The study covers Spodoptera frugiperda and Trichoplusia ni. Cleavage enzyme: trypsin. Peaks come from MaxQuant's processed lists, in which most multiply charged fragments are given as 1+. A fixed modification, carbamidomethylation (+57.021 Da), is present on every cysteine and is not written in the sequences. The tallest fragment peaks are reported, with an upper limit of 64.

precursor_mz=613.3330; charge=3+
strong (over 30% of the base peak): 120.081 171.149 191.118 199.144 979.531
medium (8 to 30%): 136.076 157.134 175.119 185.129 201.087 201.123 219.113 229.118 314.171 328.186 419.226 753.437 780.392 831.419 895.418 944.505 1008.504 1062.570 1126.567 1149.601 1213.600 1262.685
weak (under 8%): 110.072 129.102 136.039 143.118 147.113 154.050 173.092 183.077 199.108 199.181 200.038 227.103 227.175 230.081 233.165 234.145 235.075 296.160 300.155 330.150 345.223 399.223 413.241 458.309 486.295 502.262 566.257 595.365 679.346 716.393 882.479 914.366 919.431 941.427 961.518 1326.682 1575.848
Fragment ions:
ion	m/z
y1 +R	175.119
y3 +AV	345.223
y4 +L	458.309
y5 +H	595.365
y7 +GT	753.437
y8 +E	882.479
y9 +P	979.531
y10 +M[+15.9949]	1126.567
y11 +S	1213.600
y12 +L	1326.682
b2 +VV	199.144
b3 +E	328.186
b4 +A	399.223
y9-H2O	961.518
y10-CH4SO	1062.570
y11-CH4SO	1149.601
y12-CH4SO	1262.685
y15-CH4SO	1575.848
a2	171.149
internal-AI-CO	157.134
internal-EA-CO	173.092
internal-EA-H2O	183.077
internal-AI	185.129
internal-PE-CO	199.108
internal-IL-CO	199.181
internal-EA	201.087
internal-LS	201.123
internal-PE	227.103
internal-IL	227.175
internal-VE	229.118
internal-SM[+15.9949]	235.075
internal-EAI-H2O	296.160
internal-VEA	300.155
internal-EAI	314.171
internal-VEAI	413.241
immonium H	110.072
Peptide candidates:
1. VVEAILSM[+15.9949]PEGTHLAVR: very strong
Formula: C80H136N22O25S
Calculated mass: 1836.9768 Da
Precursor mass error: +0.2 ppm
Explained intensity: 62%
Bond coverage: 13 of 16
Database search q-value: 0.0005
Organism: Spodoptera frugiperda
Precursor neutral mass: 1836.977 Da
Order not fixed by the main ion series: G11-T12, A15-V16